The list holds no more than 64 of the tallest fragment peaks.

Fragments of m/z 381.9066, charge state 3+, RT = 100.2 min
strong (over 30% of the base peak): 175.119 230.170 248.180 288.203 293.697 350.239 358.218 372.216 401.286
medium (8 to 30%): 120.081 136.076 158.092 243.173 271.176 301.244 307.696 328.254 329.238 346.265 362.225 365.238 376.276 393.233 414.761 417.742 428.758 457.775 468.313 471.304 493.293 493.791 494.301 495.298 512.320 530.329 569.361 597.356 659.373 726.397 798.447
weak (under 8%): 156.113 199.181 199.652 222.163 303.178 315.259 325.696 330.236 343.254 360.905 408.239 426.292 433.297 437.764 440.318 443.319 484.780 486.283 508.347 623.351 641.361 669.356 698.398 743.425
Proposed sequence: [TMT6plex]-VREELLR [99%]
Precursor mass error: +0.5 ppm | Explained intensity: 53% | Measured neutral mass: 1142.698 Da
Assignments: y1-NH3 158.09; y1 175.12; whole tag 230.17; b2++ 243.17; y2-NH3 271.18; y2 288.20; a1 301.24; b3++ 307.70; b1 329.24; b4++ 372.22; y3 401.29; y6++ 408.24; b5++ 428.76; b2-NH3 468.31; y4-H2O 512.32; y4 530.33; b3-NH3 597.36; y5-H2O 641.36; y5 659.37; b4-NH3 726.40; b4 743.43; y6-NH3 798.45

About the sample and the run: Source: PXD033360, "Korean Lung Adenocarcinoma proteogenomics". Material from Homo sapiens was analysed. The sample: material: lung tissue; clinical group: never-smoker lung adenocarcinoma without EGFR or ALK alteration; extract: tryptic peptides, high-pH reversed-phase fraction, global proteome; fraction: 11. Digestion of the proteins employed trypsin. Data were collected with HCD fragmentation on Q Exactive.